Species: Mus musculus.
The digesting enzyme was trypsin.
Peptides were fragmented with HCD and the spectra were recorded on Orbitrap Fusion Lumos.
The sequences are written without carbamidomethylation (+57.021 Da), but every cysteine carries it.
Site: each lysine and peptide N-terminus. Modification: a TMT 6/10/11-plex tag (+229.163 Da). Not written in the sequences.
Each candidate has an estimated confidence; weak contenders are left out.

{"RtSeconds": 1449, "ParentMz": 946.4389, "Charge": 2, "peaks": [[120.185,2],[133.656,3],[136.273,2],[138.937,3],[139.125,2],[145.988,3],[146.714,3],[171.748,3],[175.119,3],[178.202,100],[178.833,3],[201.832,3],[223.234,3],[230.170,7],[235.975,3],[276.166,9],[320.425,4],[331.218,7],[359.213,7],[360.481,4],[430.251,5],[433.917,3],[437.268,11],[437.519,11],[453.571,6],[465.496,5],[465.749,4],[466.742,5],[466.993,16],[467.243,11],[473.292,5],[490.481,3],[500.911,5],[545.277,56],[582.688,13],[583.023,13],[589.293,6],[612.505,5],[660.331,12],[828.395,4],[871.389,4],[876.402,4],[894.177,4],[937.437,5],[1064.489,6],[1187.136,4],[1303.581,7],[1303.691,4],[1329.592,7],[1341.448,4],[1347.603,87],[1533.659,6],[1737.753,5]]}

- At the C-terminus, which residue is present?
  R, that is, arginine.

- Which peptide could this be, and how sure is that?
  #1 EADPGETSSEAPSETR [0.99]

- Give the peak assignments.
  175.119 → y1
230.170 → whole tag
276.166 → y2
331.218 → a1
359.213 → b1
430.251 → b2
545.277 → b3
589.293 → y5
660.331 → y6
828.395 → b6
876.402 → y8
937.437 → precursor-H2O^2+
1064.489 → y10
1303.581 → b11
1329.592 → y13-H2O
1347.603 → y13
1533.659 → y15

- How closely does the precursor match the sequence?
  The error is -0.7 ppm relative to the theoretical m/z of 946.4396.

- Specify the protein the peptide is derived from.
  1-phosphatidylinositol 4,5-bisphosphate phosphodiesterase beta-1 (Plcb1, Q9Z1B3), residues 841 to 856; it is shared, with other genes numbering 1.

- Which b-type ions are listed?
  b1, b2, b3, b6 and b11.

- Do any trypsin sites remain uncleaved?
  None were missed.